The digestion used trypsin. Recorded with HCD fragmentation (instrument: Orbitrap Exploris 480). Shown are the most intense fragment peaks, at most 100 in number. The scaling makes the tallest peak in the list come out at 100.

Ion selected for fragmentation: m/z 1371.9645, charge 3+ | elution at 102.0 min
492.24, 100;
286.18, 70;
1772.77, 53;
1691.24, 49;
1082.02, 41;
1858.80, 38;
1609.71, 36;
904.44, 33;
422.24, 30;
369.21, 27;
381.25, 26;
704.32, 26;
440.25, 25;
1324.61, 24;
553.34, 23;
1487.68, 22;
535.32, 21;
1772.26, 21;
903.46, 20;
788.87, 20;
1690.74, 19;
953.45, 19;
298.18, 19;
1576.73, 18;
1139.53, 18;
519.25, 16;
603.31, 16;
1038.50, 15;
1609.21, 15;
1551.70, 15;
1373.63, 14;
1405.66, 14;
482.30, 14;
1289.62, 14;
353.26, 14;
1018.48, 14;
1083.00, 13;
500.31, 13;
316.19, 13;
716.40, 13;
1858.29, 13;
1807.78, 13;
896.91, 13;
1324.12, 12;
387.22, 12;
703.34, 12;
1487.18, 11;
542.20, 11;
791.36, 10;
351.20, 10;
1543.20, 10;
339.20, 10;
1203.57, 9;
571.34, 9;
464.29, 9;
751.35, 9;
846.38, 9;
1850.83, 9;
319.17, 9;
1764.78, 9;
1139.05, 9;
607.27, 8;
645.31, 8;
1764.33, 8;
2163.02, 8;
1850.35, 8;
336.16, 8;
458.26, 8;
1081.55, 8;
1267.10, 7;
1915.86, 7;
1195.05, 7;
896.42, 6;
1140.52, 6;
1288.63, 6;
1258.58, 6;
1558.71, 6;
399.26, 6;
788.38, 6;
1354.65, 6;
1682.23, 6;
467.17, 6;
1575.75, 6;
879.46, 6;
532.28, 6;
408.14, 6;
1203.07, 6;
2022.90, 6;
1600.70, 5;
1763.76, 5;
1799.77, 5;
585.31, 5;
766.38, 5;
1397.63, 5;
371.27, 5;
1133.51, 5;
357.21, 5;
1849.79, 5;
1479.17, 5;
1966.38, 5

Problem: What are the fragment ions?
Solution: 286.18 [b3], 298.18 [int LSP], 316.19 [int TIT], 336.16 [int TAY], 371.27 [a4], 381.25 [b4-H2O], 387.22 [int TITA], 399.26 [b4], 408.14 [int YDE], 482.30 [b5-H2O], 492.24 [y4], 500.31 [b5], 553.34 [b6-H2O], 571.34 [b6], 607.27 [y5], 645.31 [y11++], 704.32 [y6], 716.40 [b7-H2O], 788.87 [y14++], 791.36 [y7], 846.38 [y15++], 879.46 [b8-H2O], 896.91 [y16++], 904.44 [y8], 953.45 [y17++], 1038.50 [y19++], 1082.02 [y20++], 1133.51 [y10], 1139.05 [y21++], 1203.07 [y22++], 1203.57 [y22++ 13C], 1258.58 [y23-NH3++], 1267.10 [y23++], 1289.62 [y11], 1324.12 [y24++], 1324.61 [y24++ 13C], 1405.66 [y25++], 1487.18 [y26++], 1487.68 [y13-H2O], 1543.20 [y27-NH3++], 1551.70 [y27++], 1558.71 [y14-H2O], 1576.73 [y14], 1600.70 [y28-NH3++], 1609.21 [y28++], 1609.71 [y28++ 13C], 1682.23 [y29-NH3++], 1690.74 [y29++], 1691.24 [y29++ 13C], 1763.76 [y30-NH3++], 1772.26 [y30++], 1772.77 [y30++ 13C], 1807.78 [y31++], 1849.79 [y32-NH3++], 2163.02 [y20]

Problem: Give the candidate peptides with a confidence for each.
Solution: ALTITAYYDEYYNQQNSGILTDATDRNDLSPN[Deamidated]SETR
Match probability: 98%
Alternatives: -

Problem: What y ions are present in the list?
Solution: y4, y5, y6, y7, y8, y10, y11, y14, y15, y16, y17, y19, y20, y21, y22, y23, y24, y25, y26, y27, y28, y29, y30 and y31.

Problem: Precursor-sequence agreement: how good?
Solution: Computed m/z 1371.9647, giving -0.2 ppm error.

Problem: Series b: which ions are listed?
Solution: b3, b4, b5 and b6.